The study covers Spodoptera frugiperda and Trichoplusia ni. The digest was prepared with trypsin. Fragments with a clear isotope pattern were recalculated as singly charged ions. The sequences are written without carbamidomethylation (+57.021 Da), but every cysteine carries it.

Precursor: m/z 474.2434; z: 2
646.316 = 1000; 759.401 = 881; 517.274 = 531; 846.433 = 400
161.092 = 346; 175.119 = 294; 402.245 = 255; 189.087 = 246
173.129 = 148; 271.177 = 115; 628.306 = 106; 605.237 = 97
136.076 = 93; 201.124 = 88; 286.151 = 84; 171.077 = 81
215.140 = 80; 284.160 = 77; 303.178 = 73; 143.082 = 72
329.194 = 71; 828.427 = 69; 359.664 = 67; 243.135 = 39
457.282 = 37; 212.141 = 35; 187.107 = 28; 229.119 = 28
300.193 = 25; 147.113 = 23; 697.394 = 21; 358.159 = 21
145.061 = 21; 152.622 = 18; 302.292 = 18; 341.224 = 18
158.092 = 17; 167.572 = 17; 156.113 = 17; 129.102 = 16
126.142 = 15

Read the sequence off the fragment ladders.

The precursor ion (m/z 474.2434, charge 2+) has a neutral mass of 946.472 Da.

Here is the y series, read from the C-terminus and starting from water plus a proton (19.018):
y1 175.119: +156.101 = R
y2 303.178: +128.059 = Q
y3 402.245: +99.067 = V
y4 517.274: +115.029 = D
y5 646.316: +129.042 = E
y6 759.401: +113.085 = L/I
y7 846.433: +87.032 = S
From the last y ion up to MH+: 101.05 = T

Matched peptide: TSLEDVQR. Calculated mass: 946.472 Da. Telling L from I takes more than these masses.

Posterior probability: 99%
Fragment matches: {"175.119": "y1 +R", "303.178": "y2 +Q", "402.245": "y3 +V", "517.274": "y4 +D", "646.316": "y5 +E", "759.401": "y6 +L", "846.433": "y7 +S", "189.087": "b2 +TS", "158.092": "y1-NH3", "286.151": "y2-NH3", "628.306": "y5-H2O", "828.427": "y7-H2O", "171.077": "b2-H2O", "284.160": "b3-H2O", "161.092": "a2", "173.129": "int SL-CO", "201.124": "int SL", "215.140": "int LE-CO", "243.135": "int LE", "358.159": "int LED"}